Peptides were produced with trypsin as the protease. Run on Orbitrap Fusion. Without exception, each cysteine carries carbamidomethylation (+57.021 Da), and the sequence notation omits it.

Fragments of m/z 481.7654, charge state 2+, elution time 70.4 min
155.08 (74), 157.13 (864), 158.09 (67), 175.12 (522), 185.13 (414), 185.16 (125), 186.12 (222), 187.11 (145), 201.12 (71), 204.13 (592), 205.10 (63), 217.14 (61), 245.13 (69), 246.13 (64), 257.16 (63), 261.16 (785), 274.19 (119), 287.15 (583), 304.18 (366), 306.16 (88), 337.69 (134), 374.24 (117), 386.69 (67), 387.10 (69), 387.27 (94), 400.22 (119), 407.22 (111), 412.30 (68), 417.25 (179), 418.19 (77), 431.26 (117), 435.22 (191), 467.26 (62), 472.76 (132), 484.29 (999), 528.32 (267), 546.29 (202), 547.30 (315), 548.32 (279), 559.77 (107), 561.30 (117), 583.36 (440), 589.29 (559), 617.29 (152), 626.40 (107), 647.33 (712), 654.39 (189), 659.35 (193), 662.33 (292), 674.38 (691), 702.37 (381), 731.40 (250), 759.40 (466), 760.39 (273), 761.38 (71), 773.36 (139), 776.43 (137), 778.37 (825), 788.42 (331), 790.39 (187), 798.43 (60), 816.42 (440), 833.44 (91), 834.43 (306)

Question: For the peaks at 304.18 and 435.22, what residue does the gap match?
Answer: The separation is 131.04, consistent with methionine (M) at residue mass 131.04.

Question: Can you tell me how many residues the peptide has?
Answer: Peptide length = 9 residues.

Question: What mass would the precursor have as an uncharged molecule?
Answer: 961.516 Da, where the mass equals 2 times (m/z − 1.00728).

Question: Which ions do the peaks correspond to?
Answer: 204.13 y2 +GK, 261.16 y3 +G, 374.24 y4 +L, 431.26 y5 +G, 528.32 y6 +P, 659.35 y7 +M, 304.18 b2 +FR, 435.22 b3 +M, 589.29 b5 +PG, 702.37 b6 +L, 759.40 b7 +G, 816.42 b8 +G, 186.12 y2-H2O, 187.11 y2-NH3, 798.43 y8-NH3, 287.15 b2-NH3, 418.19 b3-NH3, 407.22 a3, 561.30 a5, 674.38 a6, 731.40 a7, 788.42 a8, 472.76 parent-H2O^2+

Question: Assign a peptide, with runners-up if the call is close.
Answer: FRMPGLGGK, probability 99%

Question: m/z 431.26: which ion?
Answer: The identity of the m/z 431.26 peak is y5: the last 5 residues (GLGGK), charge 1+.